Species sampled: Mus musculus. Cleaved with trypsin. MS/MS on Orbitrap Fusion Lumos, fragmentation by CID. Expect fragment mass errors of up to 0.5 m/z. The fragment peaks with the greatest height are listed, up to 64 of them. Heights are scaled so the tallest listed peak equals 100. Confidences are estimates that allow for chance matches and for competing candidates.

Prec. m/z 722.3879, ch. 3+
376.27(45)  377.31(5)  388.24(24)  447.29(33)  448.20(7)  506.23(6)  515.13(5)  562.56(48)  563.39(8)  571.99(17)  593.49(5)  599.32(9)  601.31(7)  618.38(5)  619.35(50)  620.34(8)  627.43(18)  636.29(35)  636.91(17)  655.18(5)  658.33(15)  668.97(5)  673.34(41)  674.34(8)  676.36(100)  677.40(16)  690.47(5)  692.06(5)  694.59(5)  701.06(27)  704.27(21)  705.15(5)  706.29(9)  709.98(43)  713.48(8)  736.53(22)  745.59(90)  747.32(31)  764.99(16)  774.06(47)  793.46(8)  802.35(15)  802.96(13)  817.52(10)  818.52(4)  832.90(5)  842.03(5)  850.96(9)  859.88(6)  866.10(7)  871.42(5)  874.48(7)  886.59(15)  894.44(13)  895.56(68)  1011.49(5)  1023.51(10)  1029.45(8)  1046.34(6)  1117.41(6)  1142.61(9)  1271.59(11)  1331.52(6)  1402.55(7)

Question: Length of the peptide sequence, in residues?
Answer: It contains 18 residues.

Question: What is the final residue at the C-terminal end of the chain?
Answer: The residue is lysine (K).

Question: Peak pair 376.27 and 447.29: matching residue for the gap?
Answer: The gap amounts to 71.02; the matching residue is alanine (A) at residue mass 71.04.

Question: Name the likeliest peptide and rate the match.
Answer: (tmt)-SAPSTPTGTLEFAGGDAK(tmt)
How sure: 0.99

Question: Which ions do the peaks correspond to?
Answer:
376.27  y1
377.31  y1 iso1
388.24  b2
447.29  y2
448.20  y2 iso1
506.23  b9-H2O++
571.99  b10++
601.31  y4-H2O
619.35  y4
620.34  y4 iso1
627.43  b11-H2O++
636.29  b11++
658.33  y5-H2O
673.34  b5
674.34  b5 iso1
676.36  y5
677.40  y5 iso1
701.06  b12-H2O++
709.98  b12++
736.53  b13-H2O++
745.59  b13++
747.32  y6
764.99  b14-H2O++
774.06  b14++
793.46  b15-H2O++
802.35  b15++
850.96  b16-H2O++
859.88  b16++
871.42  b7
886.59  b17-H2O++
894.44  y7
895.56  b17++
1011.49  b9-H2O
1023.51  y8
1029.45  b9
1142.61  b10
1271.59  b11

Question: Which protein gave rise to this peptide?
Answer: AHNAK nucleoprotein (Ahnak, E9Q616), residues 5563 to 5580.